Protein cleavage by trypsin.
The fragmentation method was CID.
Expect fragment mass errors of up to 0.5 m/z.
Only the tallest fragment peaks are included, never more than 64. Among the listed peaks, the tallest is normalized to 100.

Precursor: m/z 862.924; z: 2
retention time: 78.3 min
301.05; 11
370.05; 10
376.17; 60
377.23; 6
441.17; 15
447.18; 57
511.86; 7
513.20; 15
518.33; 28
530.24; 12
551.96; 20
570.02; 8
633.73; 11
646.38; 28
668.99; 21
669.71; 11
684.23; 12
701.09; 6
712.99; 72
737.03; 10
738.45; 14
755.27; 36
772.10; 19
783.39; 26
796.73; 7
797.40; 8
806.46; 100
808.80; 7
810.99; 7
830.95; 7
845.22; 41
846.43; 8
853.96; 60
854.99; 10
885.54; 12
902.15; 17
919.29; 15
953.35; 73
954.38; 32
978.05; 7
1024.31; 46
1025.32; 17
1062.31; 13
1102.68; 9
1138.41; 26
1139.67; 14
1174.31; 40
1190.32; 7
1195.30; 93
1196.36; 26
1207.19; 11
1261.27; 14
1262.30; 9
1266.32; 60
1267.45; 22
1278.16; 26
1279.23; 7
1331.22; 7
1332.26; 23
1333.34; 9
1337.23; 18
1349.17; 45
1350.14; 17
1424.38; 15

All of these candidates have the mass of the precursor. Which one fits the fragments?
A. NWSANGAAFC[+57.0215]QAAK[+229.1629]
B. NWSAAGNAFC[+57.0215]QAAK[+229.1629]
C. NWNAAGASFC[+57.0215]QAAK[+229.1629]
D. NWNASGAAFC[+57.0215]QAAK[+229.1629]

B, peptide NWSAAGNAFC[+57.0215]QAAK[+229.1629]. The b and y ion matches total 21 for A, 25 for B, 14 for C and 17 for D.

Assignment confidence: high, 99%
Marked peaks:
y5: 806.46
y9: 1195.30
y6: 953.35
y12^2: 712.99
p-H2O^2: 853.96
y1: 376.17
y10: 1266.32
y2: 447.18
y7: 1024.31
b13: 1349.17
y6+i: 954.38
y3: 518.33
y4: 646.38
y8: 1138.41
y9+i: 1196.36
b13-NH3: 1332.26
y10+i: 1267.45
b8: 772.10
b9-NH3: 902.15
y7+i: 1025.32
b13+i: 1350.14
b9: 919.29
b4-H2O: 441.17
b5-NH3 or y7^2: 513.20
y12: 1424.38
b12-NH3: 1261.27
b10-NH3: 1062.31
b7-NH3: 684.23
b5: 530.24
b2: 301.05
b11: 1207.19
y10^2: 633.73
b3-H2O: 370.05
b12-NH3+i: 1262.30
b13-NH3+i: 1333.34
b6-NH3: 570.02
y13-H2O^2: 796.73
b11-NH3: 1190.32
b5-H2O: 511.86
b13-H2O: 1331.22
b7: 701.09
y1+i: 377.23